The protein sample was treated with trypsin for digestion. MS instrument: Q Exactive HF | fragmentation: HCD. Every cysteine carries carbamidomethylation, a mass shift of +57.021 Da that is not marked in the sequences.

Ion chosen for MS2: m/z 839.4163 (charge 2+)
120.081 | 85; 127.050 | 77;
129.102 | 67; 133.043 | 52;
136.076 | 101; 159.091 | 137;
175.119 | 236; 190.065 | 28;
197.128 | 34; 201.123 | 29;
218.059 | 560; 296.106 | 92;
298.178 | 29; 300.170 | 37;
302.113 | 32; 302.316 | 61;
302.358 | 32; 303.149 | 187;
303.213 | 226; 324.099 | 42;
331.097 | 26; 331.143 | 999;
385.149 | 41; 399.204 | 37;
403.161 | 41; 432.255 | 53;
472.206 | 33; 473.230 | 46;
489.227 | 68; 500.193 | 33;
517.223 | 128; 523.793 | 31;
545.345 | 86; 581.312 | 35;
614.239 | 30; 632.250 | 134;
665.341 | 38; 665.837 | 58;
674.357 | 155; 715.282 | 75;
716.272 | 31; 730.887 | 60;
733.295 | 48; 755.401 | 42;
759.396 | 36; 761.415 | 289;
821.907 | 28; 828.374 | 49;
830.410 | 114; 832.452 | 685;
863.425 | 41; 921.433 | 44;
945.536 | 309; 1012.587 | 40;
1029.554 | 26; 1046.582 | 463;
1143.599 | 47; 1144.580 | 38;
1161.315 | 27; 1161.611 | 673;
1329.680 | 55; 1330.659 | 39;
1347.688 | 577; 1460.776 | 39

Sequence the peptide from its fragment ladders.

The precursor sits at m/z 839.4163 with charge 2+, so the neutral mass is 1676.818 Da.

Stepping through the y ions from the C-terminus, beginning from water plus a proton (19.018):
y1 175.119: +156.101 = R
y2 303.213: +128.094 = K
y3 432.255: +129.042 = E
y4 545.345: +113.090 = L/I
y6 761.415: +216.070 = maybe D + T, or E + S; order not shown
y7 832.452: +71.037 = A
y8 945.536: +113.084 = L/I
y9 1046.582: +101.046 = T
y10 1161.611: +115.029 = D
y11 1347.688: +186.077 = W
y12 1460.776: +113.088 = L/I
MH+ exceeds the last y ion by 217.05, corresponding to maybe C(+57.02) + G; order not shown

Reading from the N-terminal end, the b series starts at a proton (1.007):
b2 218.059: +217.052 = maybe C(+57.02) + G; order not shown
b3 331.143: +113.084 = L/I
b4 517.223: +186.080 = W
b5 632.250: +115.027 = D
b6 733.295: +101.045 = T

So far the sequence reads <217.052>LWDTLA<216.070>LEKR, with masses in place of the unread parts. Read L as L or I.

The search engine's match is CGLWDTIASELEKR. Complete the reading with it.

Gap 217.052 -> C[Carbamidomethyl]G (217.052)
Gap 216.070 -> SE (216.075)
The whole peptide comes to 1676.819 Da, against 1676.818 measured.

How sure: 99%
Explained peaks:
- b3+, 331.143
- y7+, 832.452
- y10+, 1161.611
- y11+, 1347.688
- b2+, 218.059
- y9+, 1046.582
- y8+, 945.536
- y6+, 761.415
- y1+, 175.119
- y2+, 303.213
- a3+, 303.149
- immonium W, 159.091
- b5+, 632.250
- b4+, 517.223
- precursor-H2O++, 830.410
- y4+, 545.345
- b6-H2O+, 715.282
- a4+, 489.227
- y12++, 730.887
- y11-NH3++, 665.837
- y11-H2O+, 1329.680
- y3+, 432.255
- a1+, 133.043
- b7-H2O+, 828.374
- b6+, 733.295
- y10-H2O+, 1143.599
- int(WDT), 403.161
- int(WDT-H2O), 385.149
- y12+, 1460.776
- y11-NH3+, 1330.659
- y11-H2O++, 665.341
- y10-NH3+, 1144.580
- int(LW), 300.170
- y13++, 759.396
- y10++, 581.312
- int(WD), 302.113
- y9++, 523.793
- b5-H2O+, 614.239
- a2+, 190.065
- y9-NH3+, 1029.554